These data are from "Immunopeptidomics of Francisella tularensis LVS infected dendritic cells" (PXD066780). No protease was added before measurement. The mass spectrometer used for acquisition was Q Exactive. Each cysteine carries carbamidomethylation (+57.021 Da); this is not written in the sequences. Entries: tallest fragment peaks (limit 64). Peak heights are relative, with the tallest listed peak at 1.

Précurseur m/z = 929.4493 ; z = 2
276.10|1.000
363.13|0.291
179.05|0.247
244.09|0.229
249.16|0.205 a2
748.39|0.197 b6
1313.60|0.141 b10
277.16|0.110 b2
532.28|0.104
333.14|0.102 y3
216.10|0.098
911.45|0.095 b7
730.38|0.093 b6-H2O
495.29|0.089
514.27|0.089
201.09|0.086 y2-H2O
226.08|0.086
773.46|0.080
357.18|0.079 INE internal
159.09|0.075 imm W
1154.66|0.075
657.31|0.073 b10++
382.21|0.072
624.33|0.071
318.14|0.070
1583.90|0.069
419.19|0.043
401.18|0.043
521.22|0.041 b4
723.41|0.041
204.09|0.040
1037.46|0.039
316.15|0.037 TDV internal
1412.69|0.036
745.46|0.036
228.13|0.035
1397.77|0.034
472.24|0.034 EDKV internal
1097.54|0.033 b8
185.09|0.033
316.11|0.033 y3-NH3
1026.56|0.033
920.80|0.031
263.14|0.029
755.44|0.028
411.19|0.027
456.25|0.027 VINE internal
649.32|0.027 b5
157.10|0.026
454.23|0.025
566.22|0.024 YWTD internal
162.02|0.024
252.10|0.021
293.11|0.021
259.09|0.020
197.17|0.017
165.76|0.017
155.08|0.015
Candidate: IYEDKVYWTDVINEA
Match confidence: 99%
Mods: none | Chemical formula: C86H124N18O28 | Precursor error: +0.4 ppm | Share of listed intensity explained: 31% | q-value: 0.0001 | Order not fixed by the main ion series: I1-Y2, E3-D4, T9-D10, V11-I12, N13-A15